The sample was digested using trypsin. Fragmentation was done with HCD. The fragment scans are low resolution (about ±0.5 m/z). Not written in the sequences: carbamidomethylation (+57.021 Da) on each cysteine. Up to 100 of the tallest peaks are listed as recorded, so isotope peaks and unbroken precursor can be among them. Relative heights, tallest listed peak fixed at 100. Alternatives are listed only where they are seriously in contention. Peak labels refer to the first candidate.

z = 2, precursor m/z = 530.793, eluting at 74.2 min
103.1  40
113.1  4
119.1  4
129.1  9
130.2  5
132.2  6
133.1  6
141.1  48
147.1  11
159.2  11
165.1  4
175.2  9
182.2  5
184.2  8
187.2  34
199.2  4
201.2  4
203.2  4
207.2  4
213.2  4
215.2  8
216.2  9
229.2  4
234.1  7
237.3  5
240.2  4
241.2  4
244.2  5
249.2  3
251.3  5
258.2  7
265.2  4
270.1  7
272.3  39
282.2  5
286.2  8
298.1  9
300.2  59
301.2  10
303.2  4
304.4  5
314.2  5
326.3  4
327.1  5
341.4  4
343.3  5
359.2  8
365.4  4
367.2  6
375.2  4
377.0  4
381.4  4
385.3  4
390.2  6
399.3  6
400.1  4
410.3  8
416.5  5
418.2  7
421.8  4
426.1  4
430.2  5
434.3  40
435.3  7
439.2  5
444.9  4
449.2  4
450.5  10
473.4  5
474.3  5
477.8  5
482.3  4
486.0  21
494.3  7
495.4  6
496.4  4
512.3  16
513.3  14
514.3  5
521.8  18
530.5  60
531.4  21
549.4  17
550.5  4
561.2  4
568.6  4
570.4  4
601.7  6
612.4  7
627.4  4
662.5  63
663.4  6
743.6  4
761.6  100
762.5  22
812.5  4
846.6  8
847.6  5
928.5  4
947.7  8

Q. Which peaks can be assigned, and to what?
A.
- Imm-W, 159.2
- y1, 175.2
- y2-H2O, 258.2
- a2, 272.3
- b2-H2O, 282.2
- b2, 300.2
- b3, 399.3
- y4, 434.3
- y4 M+1, 435.3
- b4, 512.3
- precursor-H2O++, 521.8
- y5, 549.4
- y5 M+1, 550.5
- b5, 627.4
- y6, 662.5
- y6 M+1, 663.4
- y7, 761.6
- y7 M+1, 762.5
- y8, 947.7

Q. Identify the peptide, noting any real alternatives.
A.
1. LWVLDTGTR (prob. 0.99)

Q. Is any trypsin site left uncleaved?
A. No missed cleavages.

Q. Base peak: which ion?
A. m/z 761.6 is due to y7, that is, the last 7 residues (VLDTGTR), charge 1+.

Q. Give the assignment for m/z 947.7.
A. Identity of m/z 947.7: y8 - the last 8 residues (WVLDTGTR), charge 1+.